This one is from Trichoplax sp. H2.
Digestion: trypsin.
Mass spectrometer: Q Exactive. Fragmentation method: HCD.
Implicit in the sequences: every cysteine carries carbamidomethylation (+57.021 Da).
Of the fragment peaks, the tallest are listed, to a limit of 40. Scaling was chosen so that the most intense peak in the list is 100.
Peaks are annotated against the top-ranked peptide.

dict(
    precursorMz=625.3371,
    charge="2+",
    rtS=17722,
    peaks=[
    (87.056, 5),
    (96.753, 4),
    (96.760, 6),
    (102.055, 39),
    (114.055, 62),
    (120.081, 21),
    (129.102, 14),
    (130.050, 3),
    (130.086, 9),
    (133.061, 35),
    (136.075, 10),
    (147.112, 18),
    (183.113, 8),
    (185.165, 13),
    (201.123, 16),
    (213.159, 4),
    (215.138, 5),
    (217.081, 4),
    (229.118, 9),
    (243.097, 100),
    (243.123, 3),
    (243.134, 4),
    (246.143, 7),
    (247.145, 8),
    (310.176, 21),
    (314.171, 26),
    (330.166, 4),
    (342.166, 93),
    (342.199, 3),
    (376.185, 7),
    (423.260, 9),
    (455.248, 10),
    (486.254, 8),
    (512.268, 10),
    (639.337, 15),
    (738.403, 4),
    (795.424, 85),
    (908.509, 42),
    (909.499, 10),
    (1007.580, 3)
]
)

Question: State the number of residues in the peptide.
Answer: The peptide has 11 residues.

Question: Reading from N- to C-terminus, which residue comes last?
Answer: K (lysine).

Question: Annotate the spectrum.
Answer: 147.112 [y1 +K], 310.176 [y2 +Y], 423.260 [y3 +L], 639.337 [y5 +SE], 738.403 [y6 +V], 795.424 [y7 +G], 908.509 [y8 +I], 1007.580 [y9 +V], 114.055 [b1 +[Acetyl]-A], 243.097 [b2 +E], 342.166 [b3 +V], 455.248 [b4 +I], 512.268 [b5 +G], 129.102 [y1-H2O], 130.086 [y1-NH3], 314.171 [a3], 185.165 [VI-CO internal], 201.123 [EV-CO internal], 213.159 [VI internal], 215.138 [EL-CO internal], 217.081 [SE internal], 229.118 [EV internal], 243.134 [EL internal], 330.166 [SEL internal], 342.199 [EVI internal], 102.055 [imm E], 136.075 [imm Y]

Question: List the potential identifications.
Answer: [Acetyl]-AEVIGVSELYK
Assignment confidence: almost certain, 99%